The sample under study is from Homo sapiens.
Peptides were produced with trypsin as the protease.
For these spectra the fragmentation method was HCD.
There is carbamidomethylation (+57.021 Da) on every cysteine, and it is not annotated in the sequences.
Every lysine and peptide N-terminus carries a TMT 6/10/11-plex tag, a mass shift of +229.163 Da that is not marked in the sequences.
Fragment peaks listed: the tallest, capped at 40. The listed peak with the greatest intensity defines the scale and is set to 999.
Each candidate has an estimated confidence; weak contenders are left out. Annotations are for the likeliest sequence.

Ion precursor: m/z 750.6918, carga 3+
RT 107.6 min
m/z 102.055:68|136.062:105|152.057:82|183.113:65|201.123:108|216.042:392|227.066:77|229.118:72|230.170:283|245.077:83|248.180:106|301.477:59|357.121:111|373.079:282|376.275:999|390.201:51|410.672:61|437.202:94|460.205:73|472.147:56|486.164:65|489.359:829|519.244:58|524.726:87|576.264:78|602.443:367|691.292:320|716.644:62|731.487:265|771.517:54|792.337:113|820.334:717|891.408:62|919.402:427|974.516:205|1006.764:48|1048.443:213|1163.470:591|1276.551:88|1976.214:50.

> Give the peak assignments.
376.28 is y1 +K | 489.36 is y2 +L | 602.44 is y3 +L | 731.49 is y4 +E | 974.52 is y5 +Y[Phospho] | 390.20 is b1 +C | 519.24 is b2 +E | 576.26 is b3 +G | 691.29 is b4 +D | 820.33 is b5 +E | 919.40 is b6 +V | 1048.44 is b7 +E | 1163.47 is b8 +D | 1276.55 is b9 +L | 792.34 is a5 | 891.41 is a6 | 201.12 is internal EV-CO | 227.07 is internal DE-H2O | 229.12 is internal EV | 245.08 is internal DE | 357.12 is internal LY[Phospho] | 373.08 is internal Y[Phospho]E | 472.15 is internal DLY[Phospho] | 486.16 is internal LY[Phospho]E | 102.06 is imm(E) | 216.04 is imm(Y(ph)) | 230.17 is cleaved tag

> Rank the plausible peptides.
CEGDEVEDLY[Phospho]ELLK - almost certain, 99%

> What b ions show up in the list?
b1, b2, b3, b4, b5, b6, b7, b8 and b9.

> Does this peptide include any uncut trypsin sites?
No.

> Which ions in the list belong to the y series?
y1, y2, y3, y4 and y5.